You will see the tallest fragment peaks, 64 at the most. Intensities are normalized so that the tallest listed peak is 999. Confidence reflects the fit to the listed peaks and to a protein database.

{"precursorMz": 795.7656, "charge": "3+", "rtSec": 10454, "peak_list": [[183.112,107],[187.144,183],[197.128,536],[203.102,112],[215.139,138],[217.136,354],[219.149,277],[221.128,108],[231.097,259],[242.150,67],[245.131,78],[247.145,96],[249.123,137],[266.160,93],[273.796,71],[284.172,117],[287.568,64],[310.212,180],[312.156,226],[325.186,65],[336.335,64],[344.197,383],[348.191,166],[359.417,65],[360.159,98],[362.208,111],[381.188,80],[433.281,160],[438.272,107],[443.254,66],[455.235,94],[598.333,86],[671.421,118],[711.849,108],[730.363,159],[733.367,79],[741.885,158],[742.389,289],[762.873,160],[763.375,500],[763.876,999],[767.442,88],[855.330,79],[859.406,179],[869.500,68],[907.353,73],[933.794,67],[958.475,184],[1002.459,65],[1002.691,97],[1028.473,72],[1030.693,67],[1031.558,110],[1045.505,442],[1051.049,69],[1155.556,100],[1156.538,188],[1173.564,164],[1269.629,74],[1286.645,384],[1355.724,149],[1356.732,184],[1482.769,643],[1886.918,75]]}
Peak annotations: 284.172 y2 +HK; 455.235 y4 +GN; 730.363 y6 +FQ; 859.406 y7 +E; 958.475 y8 +V; 1045.505 y9 +S; 1173.564 y10 +Q; 1286.645 y11 +L; 1482.769 y13 +PV; 741.885 y13++; 215.139 b2 +LT; 362.208 b3 +F; 266.160 y2-H2O; 381.188 y3-NH3; 1028.473 y9-NH3; 1155.556 y10-H2O; 1156.538 y10-NH3; 1269.629 y11-NH3; 197.128 b2-H2O; 344.197 b3-H2O; 187.144 a2; 203.102 int. TE-CO; 219.149 int. FV-CO; 221.128 int. TF-CO; 231.097 int. TE; 242.150 int. LQ; 247.145 int. FV; 249.123 int. TF; 310.212 int. LPV; 348.191 int. TFV; 438.272 int. PVLQ
Best hit: LTFVVTELPVLQSVEFQGNHK 99%
Elemental formula: C110H173N27O32 | Explained intensity: 55% | Source protein: Outer membrane protein assembly factor BamA (CT0266, Q8KFQ6) | Residues: 124-144
Probable co-eluting peptide: MIDFGGFLM[Oxidation]PVQYTGIIAEHK, charge 3, m/z 795.06; its peaks: 245.131 b2; 360.159 b3; 767.442 y7; 1031.558 y9; 1355.724 y12

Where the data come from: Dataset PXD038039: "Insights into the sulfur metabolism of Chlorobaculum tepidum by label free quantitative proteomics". Species sampled: Chlorobaculum tepidum TLS. Experimental condition: material: whole cell lysate; time: 40 hours post incubation. Proteolysis: trypsin. The experiment used HCD for fragmentation.